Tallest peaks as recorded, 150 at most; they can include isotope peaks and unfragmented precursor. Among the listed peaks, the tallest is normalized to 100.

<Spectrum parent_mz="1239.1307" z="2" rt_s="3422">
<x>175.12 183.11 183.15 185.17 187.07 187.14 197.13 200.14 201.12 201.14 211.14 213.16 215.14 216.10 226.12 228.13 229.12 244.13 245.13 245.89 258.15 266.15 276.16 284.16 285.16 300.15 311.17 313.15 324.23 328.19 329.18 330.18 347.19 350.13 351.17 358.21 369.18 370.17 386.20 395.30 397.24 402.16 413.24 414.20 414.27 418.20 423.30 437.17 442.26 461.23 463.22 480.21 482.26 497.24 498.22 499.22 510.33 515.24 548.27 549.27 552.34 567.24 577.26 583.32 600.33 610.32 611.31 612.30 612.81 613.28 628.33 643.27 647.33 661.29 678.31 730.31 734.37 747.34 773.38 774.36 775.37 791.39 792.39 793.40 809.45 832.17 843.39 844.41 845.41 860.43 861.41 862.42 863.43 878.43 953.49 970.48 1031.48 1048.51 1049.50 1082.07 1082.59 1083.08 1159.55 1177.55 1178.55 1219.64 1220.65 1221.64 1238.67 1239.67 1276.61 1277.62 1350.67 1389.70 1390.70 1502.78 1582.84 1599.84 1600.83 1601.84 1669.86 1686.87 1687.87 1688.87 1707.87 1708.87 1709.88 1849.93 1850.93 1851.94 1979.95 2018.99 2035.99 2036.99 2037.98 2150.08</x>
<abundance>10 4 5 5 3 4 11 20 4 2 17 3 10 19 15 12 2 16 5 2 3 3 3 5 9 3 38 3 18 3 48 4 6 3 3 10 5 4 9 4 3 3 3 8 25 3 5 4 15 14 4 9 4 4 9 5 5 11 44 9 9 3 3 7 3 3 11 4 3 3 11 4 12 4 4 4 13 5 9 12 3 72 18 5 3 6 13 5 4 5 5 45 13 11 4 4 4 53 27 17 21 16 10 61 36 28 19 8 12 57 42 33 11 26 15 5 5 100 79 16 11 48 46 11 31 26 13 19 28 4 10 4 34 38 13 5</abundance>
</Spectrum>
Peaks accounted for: 1599.84 (y15) | 1600.83 (y15 iso1) | 791.39 (b7) | 1177.55 (y11) | 1048.51 (y10) | 329.18 (b3) | 1686.87 (b15) | 1687.87 (b15 iso1) | 862.42 (y9) | 548.27 (y5) | 1276.61 (y12) | 2036.99 (y19 iso1) | 311.17 (b3-18) | 1178.55 (y11 iso1) | 2035.99 (y19) | 1277.62 (y12 iso1) | 1850.93 (y17 iso1) | 1049.50 (y10 iso1) | 1389.70 (y13) | 414.27 (a4) | 200.14 (internal NI-28) | 216.10 (internal TN) | 1849.93 (y17) | 792.39 (b7 iso1) | 324.23 (internal PLL) | 211.14 (internal PL) | 244.13 (internal GSV) | 1601.84 (y15 iso2) | 1390.70 (y13 iso1) | 226.12 (internal GSV-18) | 442.26 (b4) | 461.23 (y4) | 2037.98 (y19 iso2) | 863.43 (y9 iso1) | 734.37 (y7) | 228.13 (internal NI) | 647.33 (y6) | 774.36 (b7-17) | 628.33 (b6) | 1688.87 (b15 iso2) | 197.13 (b2-18) | 611.31 (b6-17) | 1159.55 (y11-18) | 215.14 (b2) | 386.20 (internal TNIG) | 285.16 (internal NIG) | 773.38 (b7-18) | 552.34 (internal PLLVE) | 549.27 (y5 iso1) | 414.20 (internal NIGE) | 347.19 (y3) | 245.13 (internal GSV iso1) | 185.17 (internal LV-28) | 183.15 (internal PL-28) | 423.30 (internal PLLV) | 1502.78 (y14) | 844.41 (y9-18) | 1851.94 (y17 iso2) | 463.22 (internal IGEY) | 437.17 (internal GEYS) | 201.12 (internal VE-28) | 1031.48 (y10-17) | 187.14 (a2) | 482.26 (b5-17) | 330.18 (b3 iso1) | 610.32 (b6-18) | 775.37 (b7-17 iso1) | 213.16 (internal LV) | 300.15 (internal IGE) | 276.16 (y2) | 350.13 (internal GEY) | 258.15 (y2-18) | 402.16 (internal SNAE) | 187.07 (internal GE) | 229.12 (internal VE) | 201.14 (internal NI-28 iso1)
Hits:
  ITNIGEYSPLLVEWAGSVSNAEK - 99%
Modified residues: none | Formula: C111H173N27O37 | Error: -0.7 ppm | Share of listed intensity explained: 74% | Cleavages seen: 19 of 22 | Species: Salmonella enterica

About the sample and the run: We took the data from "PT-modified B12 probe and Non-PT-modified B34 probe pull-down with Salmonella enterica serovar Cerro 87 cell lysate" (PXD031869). Taxonomy: Salmonella enterica subsp. enterica serovar Cerro. Recorded for this sample: strain: Cerro 87; material: cell lysate pull-down; medium: LB; treatment: PT-modified DNA probe B12 pull-down. Protein digestion was performed with trypsin. The spectra were recorded on Q Exactive.